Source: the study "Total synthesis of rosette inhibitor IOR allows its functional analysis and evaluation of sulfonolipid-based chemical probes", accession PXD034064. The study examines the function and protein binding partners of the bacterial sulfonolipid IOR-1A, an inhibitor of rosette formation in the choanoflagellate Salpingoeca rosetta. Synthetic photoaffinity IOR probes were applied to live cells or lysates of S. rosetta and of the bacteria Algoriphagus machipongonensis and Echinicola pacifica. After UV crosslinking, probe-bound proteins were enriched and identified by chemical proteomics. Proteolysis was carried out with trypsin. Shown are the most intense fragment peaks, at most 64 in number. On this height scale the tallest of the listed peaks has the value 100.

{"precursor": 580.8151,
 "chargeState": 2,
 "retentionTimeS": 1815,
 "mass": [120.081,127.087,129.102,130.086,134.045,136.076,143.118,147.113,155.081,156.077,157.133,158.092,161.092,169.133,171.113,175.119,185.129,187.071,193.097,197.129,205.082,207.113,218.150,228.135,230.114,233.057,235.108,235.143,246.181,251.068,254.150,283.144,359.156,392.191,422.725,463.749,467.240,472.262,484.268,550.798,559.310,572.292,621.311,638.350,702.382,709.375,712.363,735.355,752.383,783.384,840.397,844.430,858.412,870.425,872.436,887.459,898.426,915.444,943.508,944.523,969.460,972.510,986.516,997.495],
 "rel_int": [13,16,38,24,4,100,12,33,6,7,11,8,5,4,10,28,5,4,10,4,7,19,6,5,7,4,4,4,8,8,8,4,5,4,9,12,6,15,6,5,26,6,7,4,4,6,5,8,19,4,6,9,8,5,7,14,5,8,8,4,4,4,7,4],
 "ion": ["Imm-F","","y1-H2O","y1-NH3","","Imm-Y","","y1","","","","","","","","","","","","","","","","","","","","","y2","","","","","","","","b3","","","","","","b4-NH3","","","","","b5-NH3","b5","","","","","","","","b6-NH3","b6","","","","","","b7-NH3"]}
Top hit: RFYK(carb)NYVK
Posterior probability: 90%
PTMs: carbamylation on K4; Monoisotopic mass: 1159.6138 Da; Backbone bonds with an ion: 4 of 7; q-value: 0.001; Order not shown by the fragments: R1-Y3, K4-N5